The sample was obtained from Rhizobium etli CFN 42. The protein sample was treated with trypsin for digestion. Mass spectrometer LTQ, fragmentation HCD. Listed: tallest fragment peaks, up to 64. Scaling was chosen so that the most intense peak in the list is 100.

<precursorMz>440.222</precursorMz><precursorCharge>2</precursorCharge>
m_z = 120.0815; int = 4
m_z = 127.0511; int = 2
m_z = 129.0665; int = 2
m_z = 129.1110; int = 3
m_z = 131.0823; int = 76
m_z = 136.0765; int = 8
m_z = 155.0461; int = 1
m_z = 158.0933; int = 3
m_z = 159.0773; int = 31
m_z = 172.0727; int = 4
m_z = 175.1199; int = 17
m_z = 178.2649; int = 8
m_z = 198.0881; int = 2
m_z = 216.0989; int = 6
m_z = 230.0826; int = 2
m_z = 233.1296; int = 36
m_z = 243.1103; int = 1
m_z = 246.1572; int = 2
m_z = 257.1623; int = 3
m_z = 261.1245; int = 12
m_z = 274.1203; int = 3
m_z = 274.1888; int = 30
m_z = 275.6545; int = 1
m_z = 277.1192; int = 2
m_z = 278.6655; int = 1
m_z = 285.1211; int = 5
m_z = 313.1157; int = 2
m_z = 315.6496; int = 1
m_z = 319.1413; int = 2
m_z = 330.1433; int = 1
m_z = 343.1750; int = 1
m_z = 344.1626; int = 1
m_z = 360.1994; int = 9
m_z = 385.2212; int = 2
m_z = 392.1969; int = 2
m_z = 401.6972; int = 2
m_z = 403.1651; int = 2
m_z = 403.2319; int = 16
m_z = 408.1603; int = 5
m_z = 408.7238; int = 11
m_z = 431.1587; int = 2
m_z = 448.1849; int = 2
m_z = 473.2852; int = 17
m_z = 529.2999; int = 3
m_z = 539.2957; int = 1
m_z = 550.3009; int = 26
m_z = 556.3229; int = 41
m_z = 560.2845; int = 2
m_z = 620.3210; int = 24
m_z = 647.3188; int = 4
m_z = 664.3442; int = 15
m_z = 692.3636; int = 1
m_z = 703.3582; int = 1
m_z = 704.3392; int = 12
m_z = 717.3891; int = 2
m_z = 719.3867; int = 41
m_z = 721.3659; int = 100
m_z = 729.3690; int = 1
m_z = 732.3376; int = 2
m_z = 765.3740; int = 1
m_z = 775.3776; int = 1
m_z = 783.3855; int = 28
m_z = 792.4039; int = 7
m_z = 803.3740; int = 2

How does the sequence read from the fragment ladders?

Converting the precursor at m/z 440.222 (2+) to neutral mass gives 878.429 Da.

y series, read from the C-terminus, starting from water plus a proton (19.018):
y1 175.1199: +156.1021 = R
y2 274.1888: +99.0689 = V
y3 403.2319: +129.0431 = E
y4 550.3009: +147.0690 = F
y5 664.3442: +114.0433 = N
y6 721.3659: +57.0217 = G
y7 792.4039: +71.0380 = A
What remains between the final y ion and the whole peptide (MH+)? 87.03 = S

Stepping through the b ions from the N-terminus, beginning from a proton (1.007):
b2 159.0773: +158.0700 = maybe A + S, or G + T; order not shown
b3 216.0989: +57.0216 = G
b4 330.1433: +114.0444 = N

The matched sequence, SAGNFEVR, has a theoretical mass of 878.425 Da.

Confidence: 99%
Matched peaks: y1 +R (175.1199) | y2 +V (274.1888) | y3 +E (403.2319) | y4 +F (550.3009) | y4 2+ (275.6545) | y5 +N (664.3442) | y6 +G (721.3659) | y7 +A (792.4039) | b2 +SA (159.0773) | b3 +G (216.0989) | b4 +N (330.1433) | y1-NH3 (158.0933) | y2-NH3 (257.1623) | y3-H2O (385.2212) | y5-NH3 (647.3188) | y6-H2O (703.3582) | y6-NH3 (704.3392) | y7-NH3 (775.3776) | b3-H2O (198.0881) | b4-NH3 (313.1157) | a2 (131.0823) | int. AG (129.0665) | int. GN (172.0727) | int. AGN (243.1103) | int. FE (277.1192) | int. GNF (319.1413) | int. GNFE (448.1849) | imm. F (120.0815)